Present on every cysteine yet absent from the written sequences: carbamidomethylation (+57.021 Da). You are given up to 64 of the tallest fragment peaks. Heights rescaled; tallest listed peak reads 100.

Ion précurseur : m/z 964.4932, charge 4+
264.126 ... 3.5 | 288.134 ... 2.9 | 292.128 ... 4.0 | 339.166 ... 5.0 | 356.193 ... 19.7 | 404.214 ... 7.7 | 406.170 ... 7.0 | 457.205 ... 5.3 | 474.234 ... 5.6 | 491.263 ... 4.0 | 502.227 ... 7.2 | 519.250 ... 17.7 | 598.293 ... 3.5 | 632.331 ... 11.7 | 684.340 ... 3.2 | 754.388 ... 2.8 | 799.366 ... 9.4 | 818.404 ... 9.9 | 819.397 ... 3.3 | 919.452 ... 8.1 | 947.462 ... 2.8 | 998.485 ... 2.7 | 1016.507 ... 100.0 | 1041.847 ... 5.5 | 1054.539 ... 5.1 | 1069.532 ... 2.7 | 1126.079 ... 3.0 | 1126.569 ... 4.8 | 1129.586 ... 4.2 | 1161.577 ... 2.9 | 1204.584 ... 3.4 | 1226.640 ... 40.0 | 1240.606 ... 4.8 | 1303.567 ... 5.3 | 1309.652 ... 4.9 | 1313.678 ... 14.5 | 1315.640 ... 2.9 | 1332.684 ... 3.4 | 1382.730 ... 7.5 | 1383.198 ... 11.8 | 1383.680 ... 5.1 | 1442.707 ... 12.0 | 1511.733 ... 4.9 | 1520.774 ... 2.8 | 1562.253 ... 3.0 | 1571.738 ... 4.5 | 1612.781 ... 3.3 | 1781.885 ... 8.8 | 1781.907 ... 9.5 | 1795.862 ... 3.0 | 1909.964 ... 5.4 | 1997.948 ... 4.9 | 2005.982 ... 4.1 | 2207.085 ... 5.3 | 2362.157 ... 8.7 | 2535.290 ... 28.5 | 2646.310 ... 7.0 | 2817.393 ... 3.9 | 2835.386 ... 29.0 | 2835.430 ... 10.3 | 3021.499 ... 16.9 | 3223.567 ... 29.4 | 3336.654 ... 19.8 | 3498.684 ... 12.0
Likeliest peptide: LNQYLTTWATQGVQGHFKPLEESPLPTWLDADAK
Probability correct: 99%
Modifications: none
Formula: C177H264N44O53
Calculated monoisotopic mass: 3853.9315 Da
Error: +3.2 ppm
Intensity explained: 69%
Cleavages seen: 20 of 33
Taxon: Sordaria macrospora
Measured neutral mass: 3853.944 Da
Order taken from the database: L1-Q3, A9-Q11, G12-Q14, G15-F17, P19-L20, A31-K34
Assignments: 1016.507 (y(9)), 1226.640 (y(11)), 3223.567 (b(28)), 2535.290 (y(23)), 3336.654 (b(29)), 356.193 (b(3)), 519.250 (b(4)), 3021.499 (y(27)), 1313.678 (y(12)), 1442.707 (y(13)), 632.331 (b(5)), 2835.430 (y(26)), 818.404 (y(7)), 1781.885 (y(16)), 2362.157 (y(21)-NH3), 919.452 (y(8)), 404.214 (y(4)), 502.227 (b(4)-NH3), 2646.310 (y(24)-NH3), 406.170 (int(NQY)), 1909.964 (y(17)), 339.166 (b(3)-NH3), 1571.738 (y(14)), 1129.586 (y(10)), 491.263 (a(4)), 292.128 (int(QY)), 2817.393 (y(26)-H2O), 1126.079 (y(20) 2+), 288.134 (int(TW)), 998.485 (y(9)-H2O)

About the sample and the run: The sample analysed here came from Sordaria macrospora. Experimental condition: strain: R19027 (wild type); genotype: wild type; genome: PRJNA391581; material: mycelium; time: 7 days; medium: BMM liquid medium; method: trypsin digestion, pH 8. enzyme=trypsin.